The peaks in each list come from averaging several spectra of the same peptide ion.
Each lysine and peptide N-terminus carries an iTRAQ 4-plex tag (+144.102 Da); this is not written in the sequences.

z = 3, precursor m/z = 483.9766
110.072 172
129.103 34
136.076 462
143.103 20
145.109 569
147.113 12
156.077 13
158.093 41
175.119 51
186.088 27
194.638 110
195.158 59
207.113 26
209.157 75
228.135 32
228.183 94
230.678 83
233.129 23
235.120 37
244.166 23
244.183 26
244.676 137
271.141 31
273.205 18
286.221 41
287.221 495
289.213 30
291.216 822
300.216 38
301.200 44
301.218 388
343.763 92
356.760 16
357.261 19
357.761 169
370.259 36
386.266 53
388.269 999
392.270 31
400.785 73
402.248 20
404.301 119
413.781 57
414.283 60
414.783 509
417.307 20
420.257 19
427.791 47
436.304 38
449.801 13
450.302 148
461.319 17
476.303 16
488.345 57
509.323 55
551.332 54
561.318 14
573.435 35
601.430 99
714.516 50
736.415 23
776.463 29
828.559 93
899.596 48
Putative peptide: KALLNAYPK (prob. 99%)
PTMs: only the fixed ones
Protein's organism: Plasmodium falciparum
Residues the ladder does not order: none
Annotation: 388.27: y2 | 291.22: y1 | 145.11: tag ion | 414.78: b5(2+) | 136.08: Imm-Y | 301.22: b3(2+) | 357.76: b4(2+) | 450.30: b6(2+) | 244.68: b2(2+) | 194.64: y2(2+) | 601.43: b3 | 828.56: b5 | 209.16: b1(2+) | 488.35: b2 | 551.33: y3 | 714.52: b4 | 899.60: b6 | 158.09: int(NA-28) | 370.26: y2-18 | 573.44: a3 | 228.14: int(LN) | 186.09: int(NA) | 736.42: y5 | 417.31: b1 | 273.21: y1-18

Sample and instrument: The specimen is from Plasmodium falciparum. Fragment ions were generated by HCD.